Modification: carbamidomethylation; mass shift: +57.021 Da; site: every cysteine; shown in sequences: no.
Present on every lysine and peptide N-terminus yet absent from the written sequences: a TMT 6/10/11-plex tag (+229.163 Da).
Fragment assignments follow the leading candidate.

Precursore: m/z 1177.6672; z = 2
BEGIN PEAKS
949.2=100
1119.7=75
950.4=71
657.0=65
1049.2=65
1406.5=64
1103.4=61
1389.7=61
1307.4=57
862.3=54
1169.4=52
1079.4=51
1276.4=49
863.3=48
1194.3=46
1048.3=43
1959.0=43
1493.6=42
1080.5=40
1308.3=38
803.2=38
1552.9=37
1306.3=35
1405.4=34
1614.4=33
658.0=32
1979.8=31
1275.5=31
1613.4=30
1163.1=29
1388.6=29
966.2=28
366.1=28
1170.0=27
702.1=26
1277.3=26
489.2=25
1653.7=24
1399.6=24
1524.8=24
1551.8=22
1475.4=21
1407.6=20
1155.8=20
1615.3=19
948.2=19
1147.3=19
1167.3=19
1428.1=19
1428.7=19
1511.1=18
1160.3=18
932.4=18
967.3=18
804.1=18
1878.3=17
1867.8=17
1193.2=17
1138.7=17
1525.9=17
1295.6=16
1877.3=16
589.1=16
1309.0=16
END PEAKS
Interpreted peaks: 489.2 -> y2, 862.3 -> y5, 949.2 -> y6, 1048.3 -> y7, 1275.5 -> y9, 1388.6 -> y10, 1551.8 -> y11, 589.1 -> b3, 702.1 -> b4, 803.2 -> b5, 966.2 -> b6, 1079.4 -> b7, 1193.2 -> b8, 1306.3 -> b9, 1405.4 -> b10, 932.4 -> y6-NH3, 948.2 -> b6-H2O, 1475.4 -> b11-NH3, 1169.4 -> p-NH3 2+, 804.1 -> b5 13C, 950.4 -> y6 13C, 967.3 -> b6 13C, 1080.5 -> b7 13C
Peptide matches: {"EETLTYLNIVSPFELK": 0.99}
Modified residues: only the fixed ones
Chemical formula: C104[13C]8H178N20[15N]2O32
Calculated monoisotopic mass: 2353.3187 Da
Explained intensity: 37%
Protein: E3 ubiquitin-protein ligase RNF14 (Rnf14, Q9JI90)
Residues: 132-147
Taxon: Mus musculus
Precursor neutral mass: 2353.320 Da
Order not shown by the fragments: E1-T3, P12-E14, L15-K16

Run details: Organism of origin: Mus musculus. Cleavage enzyme: trypsin. Precursors were fragmented using CID. Expect fragment mass errors of up to 0.5 m/z.